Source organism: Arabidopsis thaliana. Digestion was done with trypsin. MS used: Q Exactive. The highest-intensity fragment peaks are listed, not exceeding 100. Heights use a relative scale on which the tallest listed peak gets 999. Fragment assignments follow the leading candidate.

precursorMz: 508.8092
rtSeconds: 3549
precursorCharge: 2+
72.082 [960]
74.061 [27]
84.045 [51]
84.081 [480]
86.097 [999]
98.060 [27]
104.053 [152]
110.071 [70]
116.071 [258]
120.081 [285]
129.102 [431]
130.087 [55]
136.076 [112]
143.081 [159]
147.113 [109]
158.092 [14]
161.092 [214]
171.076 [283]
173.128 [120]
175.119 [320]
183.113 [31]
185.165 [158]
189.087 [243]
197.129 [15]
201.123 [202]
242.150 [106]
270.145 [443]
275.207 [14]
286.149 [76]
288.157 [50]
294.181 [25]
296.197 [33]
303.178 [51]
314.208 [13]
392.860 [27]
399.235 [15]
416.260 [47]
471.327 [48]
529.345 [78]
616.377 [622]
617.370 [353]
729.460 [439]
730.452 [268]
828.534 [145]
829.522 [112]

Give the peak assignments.
- imm(V), 72.08
- imm(T), 74.06
- imm(Q-NH3), 84.05
- imm(L/I), 86.10
- y1-NH3, 158.09
- a2, 161.09
- b2-H2O, 171.08
- int(TV-CO), 173.13
- y1, 175.12
- int(TV-H2O), 183.11
- b2, 189.09
- int(TV), 201.12
- int(LQ), 242.15
- b3-H2O, 270.15
- y2-NH3, 286.15
- b3, 288.16
- int(TVI-H2O), 296.20
- y2, 303.18
- int(TVI), 314.21
- y3-NH3, 399.24
- y3, 416.26
- y4, 529.35
- y5, 616.38
- y6, 729.46
- y7, 828.53

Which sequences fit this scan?
STVISLLQR 99%